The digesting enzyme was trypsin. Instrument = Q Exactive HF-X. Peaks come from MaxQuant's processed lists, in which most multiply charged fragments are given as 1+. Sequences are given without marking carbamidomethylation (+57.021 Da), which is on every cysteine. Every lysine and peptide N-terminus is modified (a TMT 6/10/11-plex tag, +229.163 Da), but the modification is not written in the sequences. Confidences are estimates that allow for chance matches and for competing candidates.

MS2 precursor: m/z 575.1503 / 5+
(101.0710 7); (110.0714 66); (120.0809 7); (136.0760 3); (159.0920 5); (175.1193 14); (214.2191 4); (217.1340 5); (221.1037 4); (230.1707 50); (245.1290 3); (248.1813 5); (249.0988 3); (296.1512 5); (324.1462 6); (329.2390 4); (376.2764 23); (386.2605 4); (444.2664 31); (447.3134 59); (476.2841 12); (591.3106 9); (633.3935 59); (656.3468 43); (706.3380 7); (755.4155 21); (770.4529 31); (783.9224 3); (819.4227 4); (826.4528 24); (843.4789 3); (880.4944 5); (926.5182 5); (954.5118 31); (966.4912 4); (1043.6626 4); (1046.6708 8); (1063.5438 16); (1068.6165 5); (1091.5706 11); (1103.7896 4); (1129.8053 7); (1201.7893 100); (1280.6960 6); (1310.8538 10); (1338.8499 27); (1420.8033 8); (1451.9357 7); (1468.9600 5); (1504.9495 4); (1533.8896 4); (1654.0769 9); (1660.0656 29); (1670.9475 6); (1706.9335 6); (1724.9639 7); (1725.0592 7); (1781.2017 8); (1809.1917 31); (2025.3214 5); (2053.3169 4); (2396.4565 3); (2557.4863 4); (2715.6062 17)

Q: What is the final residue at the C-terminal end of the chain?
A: R, that is, arginine.

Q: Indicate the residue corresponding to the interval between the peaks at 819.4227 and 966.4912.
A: That is a gap of 147.0685, so it matches phenylalanine (F) (residue mass 147.0684).

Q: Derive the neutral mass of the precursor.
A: Multiplying (m/z − 1.00728) by 5 gives a neutral mass of 2870.715 Da.

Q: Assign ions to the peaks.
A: y1 +R (175.1193), y4 +STL (476.2841), y5 +D (591.3106), y6 +D (706.3380), y7 +L (819.4227), y8 +F (966.4912), y9 +P (1063.5438), y10 +K (1420.8033), y11 +L (1533.8896), y12 +H (1670.9475), b5 (1201.7893), b6 +H (1338.8499), b7 +L (1451.9357), b8 +K (1809.1917), b10 +PF (2053.3169), b13 +LDD (2396.4565), a6 (1310.8538), a8 (1781.2017), a10 (2025.3214), immonium H (110.0714), immonium F (120.0809), whole tag (230.1707)

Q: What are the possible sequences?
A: {"KKAADHLKPFLDDSTLR": "99%"}